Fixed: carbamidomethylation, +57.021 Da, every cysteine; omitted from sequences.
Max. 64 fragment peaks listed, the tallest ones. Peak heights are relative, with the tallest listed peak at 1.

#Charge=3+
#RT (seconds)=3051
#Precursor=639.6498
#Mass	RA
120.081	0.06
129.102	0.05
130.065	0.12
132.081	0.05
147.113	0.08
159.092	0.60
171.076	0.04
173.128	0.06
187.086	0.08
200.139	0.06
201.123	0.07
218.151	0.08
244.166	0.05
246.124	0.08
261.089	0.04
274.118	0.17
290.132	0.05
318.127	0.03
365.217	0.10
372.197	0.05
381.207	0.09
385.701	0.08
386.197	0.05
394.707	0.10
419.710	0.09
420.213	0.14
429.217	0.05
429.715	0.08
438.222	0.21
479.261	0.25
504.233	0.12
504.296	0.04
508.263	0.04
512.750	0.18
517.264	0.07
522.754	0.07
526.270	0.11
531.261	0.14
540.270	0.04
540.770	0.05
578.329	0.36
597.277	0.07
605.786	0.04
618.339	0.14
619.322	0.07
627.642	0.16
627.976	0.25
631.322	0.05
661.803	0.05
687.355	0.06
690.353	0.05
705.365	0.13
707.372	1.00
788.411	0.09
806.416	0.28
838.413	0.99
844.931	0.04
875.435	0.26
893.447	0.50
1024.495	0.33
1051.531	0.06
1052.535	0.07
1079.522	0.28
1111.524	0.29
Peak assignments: {"147.113": "y1 +K", "218.151": "y2 +A", "365.217": "y3 +F", "479.261": "y4 +N", "578.329": "y5 +V", "707.372": "y6 +E", "838.413": "y7 +M", "419.710": "y7(2+)", "1024.495": "y8 +W", "512.750": "y8(2+)", "1111.524": "y9 +S", "504.296": "b4", "618.339": "b5 +N", "705.365": "b6 +S", "806.416": "b7 +T", "893.447": "b8 +S", "1079.522": "b9 +W", "540.270": "b9(2+)", "605.786": "b10(2+) +M", "129.102": "y1-H2O", "200.139": "y2-H2O", "201.123": "y2-NH3", "504.233": "y8-NH3(2+)", "687.355": "b6-H2O", "788.411": "b7-H2O", "394.707": "b7-H2O(2+)", "875.435": "b8-H2O", "438.222": "b8-H2O(2+)", "531.261": "b9-H2O(2+)", "597.277": "b10-NH3(2+)", "1051.531": "a9", "246.124": "internal SW-CO", "261.089": "internal ME", "274.118": "internal SW", "290.132": "internal WM-CO", "318.127": "internal WM", "120.081": "imm F", "159.092": "imm W", "540.770": "b9(2+) iso1", "1052.535": "a9 iso1"}
Possible identities:
1. FRTVNSTSWMEVNFAK, 0.99
Elemental formula: C86H129N23O25S | Calculated monoisotopic mass: 1915.9251 Da | Precursor error: +1.3 ppm | Share of listed intensity explained: 80% | Measured neutral mass: 1915.928 Da | Residues the ladder does not order: F1-V4

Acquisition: The sample derives from Homo sapiens. The proteins underwent trypsin digestion. Fragmented by HCD.